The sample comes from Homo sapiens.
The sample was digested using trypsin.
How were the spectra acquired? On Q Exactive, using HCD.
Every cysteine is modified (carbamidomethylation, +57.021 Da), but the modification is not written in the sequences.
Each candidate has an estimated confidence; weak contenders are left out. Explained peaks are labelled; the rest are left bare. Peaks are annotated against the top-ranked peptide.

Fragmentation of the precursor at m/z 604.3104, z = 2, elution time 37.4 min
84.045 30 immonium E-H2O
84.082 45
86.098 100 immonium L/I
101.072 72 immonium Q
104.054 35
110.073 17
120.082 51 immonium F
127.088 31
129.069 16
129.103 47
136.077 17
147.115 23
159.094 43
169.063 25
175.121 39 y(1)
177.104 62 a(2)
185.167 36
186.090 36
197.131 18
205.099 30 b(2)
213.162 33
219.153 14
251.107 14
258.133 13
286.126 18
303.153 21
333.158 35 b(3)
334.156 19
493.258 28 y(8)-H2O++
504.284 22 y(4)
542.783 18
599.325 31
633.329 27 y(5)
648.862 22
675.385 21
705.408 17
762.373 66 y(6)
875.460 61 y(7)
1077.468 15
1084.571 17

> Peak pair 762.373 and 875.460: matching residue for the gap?
Gap of 113.087 observed, consistent with residue mass 113.084 for leucine or isoleucine (L/I).

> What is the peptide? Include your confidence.
GFQIEETIDR - 99%

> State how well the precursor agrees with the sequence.
From the calculated m/z, 604.3013, an error of +15.0 ppm follows.

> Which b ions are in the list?
b2 and b3.